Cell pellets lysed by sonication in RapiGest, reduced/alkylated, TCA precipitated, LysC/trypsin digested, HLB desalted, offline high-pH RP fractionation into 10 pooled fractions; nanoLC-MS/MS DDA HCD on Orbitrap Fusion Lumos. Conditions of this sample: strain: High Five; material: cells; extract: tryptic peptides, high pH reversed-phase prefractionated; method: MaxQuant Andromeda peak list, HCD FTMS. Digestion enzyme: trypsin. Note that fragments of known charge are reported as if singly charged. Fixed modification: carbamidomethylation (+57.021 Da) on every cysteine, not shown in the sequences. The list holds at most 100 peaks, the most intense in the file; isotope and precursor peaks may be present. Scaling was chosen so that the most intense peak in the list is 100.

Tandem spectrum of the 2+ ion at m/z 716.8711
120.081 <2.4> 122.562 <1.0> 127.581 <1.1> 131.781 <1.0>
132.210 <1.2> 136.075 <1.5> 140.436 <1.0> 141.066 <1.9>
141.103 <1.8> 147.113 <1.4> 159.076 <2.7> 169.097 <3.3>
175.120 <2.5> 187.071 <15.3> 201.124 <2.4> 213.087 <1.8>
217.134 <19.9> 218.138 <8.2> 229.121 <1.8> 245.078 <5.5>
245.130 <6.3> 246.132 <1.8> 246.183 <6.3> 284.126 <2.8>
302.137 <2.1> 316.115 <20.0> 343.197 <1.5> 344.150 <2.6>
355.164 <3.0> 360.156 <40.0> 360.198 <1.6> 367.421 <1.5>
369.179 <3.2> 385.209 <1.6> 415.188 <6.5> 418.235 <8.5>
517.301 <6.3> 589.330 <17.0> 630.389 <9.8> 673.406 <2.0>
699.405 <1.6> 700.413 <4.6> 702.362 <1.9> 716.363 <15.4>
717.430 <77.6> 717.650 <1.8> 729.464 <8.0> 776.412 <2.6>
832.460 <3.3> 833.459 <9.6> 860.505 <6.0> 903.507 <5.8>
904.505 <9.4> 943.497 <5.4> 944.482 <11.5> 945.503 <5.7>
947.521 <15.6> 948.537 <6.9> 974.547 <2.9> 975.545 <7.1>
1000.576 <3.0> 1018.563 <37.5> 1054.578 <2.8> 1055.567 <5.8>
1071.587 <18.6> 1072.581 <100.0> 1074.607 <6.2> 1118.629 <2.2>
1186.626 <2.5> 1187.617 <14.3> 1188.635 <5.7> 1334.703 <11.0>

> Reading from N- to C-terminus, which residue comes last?
K, that is, lysine.

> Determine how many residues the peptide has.
The peptide is 14 residues long.

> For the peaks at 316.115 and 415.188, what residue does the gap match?
Here the gap is 99.073, a match for valine (V) with its residue mass of 99.068.

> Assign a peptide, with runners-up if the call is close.
AN[Deamidated]EVASMVLVGDVK
Confidence in the match: 98%
Not ruled out: none found

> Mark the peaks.
147.113  y1
159.076  a2
187.071  b2
246.183  y2
316.115  b3
343.197  y3-H2O
344.150  internal-N[Deamidated]EV
385.209  internal-LVGD
415.188  b4
418.235  y4
517.301  y5
630.389  y6
729.464  y7
860.505  y8
947.521  y9
1000.576  y10-H2O
1018.563  y10

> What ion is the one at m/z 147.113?
That's y1 at m/z 147.113, in other words the last residue (K), charge 1+.